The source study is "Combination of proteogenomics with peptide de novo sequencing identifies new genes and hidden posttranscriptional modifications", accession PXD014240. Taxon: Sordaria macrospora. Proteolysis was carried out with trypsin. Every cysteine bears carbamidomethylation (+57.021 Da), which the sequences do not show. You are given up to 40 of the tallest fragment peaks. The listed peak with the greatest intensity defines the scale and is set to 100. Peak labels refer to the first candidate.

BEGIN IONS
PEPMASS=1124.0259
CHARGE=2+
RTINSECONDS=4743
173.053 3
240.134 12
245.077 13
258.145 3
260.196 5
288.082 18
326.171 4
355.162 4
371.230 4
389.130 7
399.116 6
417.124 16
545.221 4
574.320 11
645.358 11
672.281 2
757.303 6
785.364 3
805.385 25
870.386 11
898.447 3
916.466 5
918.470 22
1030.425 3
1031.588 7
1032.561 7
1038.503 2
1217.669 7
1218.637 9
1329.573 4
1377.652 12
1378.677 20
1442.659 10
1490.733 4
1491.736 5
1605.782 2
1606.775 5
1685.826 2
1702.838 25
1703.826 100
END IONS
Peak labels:
173.053 → b2
240.134 → internal EK-H2O
245.077 → internal DE
258.145 → internal EK
260.196 → y2
288.082 → b3
326.171 → internal PDI
371.230 → y3-H2O
389.130 → a4
399.116 → b4-H2O
417.124 → b4
545.221 → b5
574.320 → y5
645.358 → y6
672.281 → internal PDICW
757.303 → b7
785.364 → internal PDICWL
805.385 → y7
870.386 → b8
918.470 → y8
1030.425 → b9
1329.573 → b11
1377.652 → y11
1442.659 → b12
1490.733 → y12
1491.736 → y12+i
1605.782 → y13
1685.826 → y14-NH3
1702.838 → y14
ID: GDDEKPDICWLLCAGQELK 99%
Molecular formula: C96H151N25O33S2
Mass error: +1.1 ppm
Matched intensity: 60%
Bond coverage: 13 of 18
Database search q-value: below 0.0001
From protein: Uncharacterized protein (SMACR_05197, A0A8S8ZSJ1)
Order not fixed by the main ion series: G1-D2, W10-L11, G15-E17, L18-K19